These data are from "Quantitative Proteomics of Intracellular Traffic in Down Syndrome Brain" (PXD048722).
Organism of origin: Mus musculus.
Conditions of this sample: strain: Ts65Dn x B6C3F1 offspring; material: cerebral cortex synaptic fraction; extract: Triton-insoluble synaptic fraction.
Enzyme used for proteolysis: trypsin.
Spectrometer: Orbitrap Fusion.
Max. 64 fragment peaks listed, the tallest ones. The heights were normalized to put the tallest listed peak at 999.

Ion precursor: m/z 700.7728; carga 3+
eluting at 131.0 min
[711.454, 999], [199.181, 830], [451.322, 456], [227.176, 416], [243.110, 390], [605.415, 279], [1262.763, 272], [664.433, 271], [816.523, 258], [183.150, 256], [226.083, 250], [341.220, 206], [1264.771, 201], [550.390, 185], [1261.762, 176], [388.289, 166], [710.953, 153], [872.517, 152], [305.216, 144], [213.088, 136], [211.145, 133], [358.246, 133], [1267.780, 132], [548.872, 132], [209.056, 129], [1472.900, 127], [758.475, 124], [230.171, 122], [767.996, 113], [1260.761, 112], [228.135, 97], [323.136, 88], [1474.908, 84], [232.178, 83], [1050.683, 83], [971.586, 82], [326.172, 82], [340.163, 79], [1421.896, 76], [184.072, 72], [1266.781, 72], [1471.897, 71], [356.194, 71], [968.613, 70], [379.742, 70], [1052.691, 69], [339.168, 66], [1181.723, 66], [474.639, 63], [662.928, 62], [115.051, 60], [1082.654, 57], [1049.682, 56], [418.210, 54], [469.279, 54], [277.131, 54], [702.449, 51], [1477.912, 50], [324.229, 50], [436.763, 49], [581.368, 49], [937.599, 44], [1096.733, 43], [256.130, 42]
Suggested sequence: LINQPLPDLK[+304.2071]NVK[+304.2071], very high
Chemical formula: C84[13C]14H168N20[15N]4O25 | Error: +0.1 ppm | From protein: Microtubule-associated protein 2 (Map2, P20357) | Species: Mus musculus | Order not fixed by the main ion series: none
Peak identities:
[711.454, 999] (y7^2), [199.181, 830] (a2), [451.322, 456] (y1), [227.176, 416] (b2), [243.110, 390] (int. NQ), [605.415, 279] (y5^2), [1262.763, 272] (?), [664.433, 271] (y3), [816.523, 258] (y9^2), [183.150, 256] (int. PL-28), [226.083, 250] (?), [341.220, 206] (b3), [1264.771, 201] (?), [550.390, 185] (y2), [1261.762, 176] (?), [388.289, 166] (?), [710.953, 153] (?), [872.517, 152] (int. PDLK[+304.2071]N), [305.216, 144] (tag ion), [213.088, 136] (int. PD), [211.145, 133] (int. PL), [358.246, 133] (?), [1267.780, 132] (?), [548.872, 132] (y4^2), [209.056, 129] (?), [1472.900, 127] (?), [758.475, 124] (int. PDLK[+304.2071]), [230.171, 122] (?), [767.996, 113] (y8^2), [1260.761, 112] (?), [228.135, 97] (int. IN), [323.136, 88] (?), [1474.908, 84] (?), [232.178, 83] (?), [1050.683, 83] (?), [971.586, 82] (int. PDLK[+304.2071]NV), [326.172, 82] (int. LPD), [340.163, 79] (int. NQP), [1421.896, 76] (y7), [184.072, 72] (?), [1266.781, 72] (?), [1471.897, 71] (?), [356.194, 71] (int. INQ), [968.613, 70] (int. PLPDLK[+304.2071]), [379.742, 70] (?), [1052.691, 69] (?), [339.168, 66] (?), [1181.723, 66] (?), [474.639, 63] (?), [662.928, 62] (y6^2), [115.051, 60] (?), [1082.654, 57] (?), [1049.682, 56] (?), [418.210, 54] (?), [469.279, 54] (b4), [277.131, 54] (?), [702.449, 51] (y7-18^2), [1477.912, 50] (?), [324.229, 50] (?), [436.763, 49] (?), [581.368, 49] (?), [937.599, 44] (?), [1096.733, 43] (y4), [256.130, 42] (?)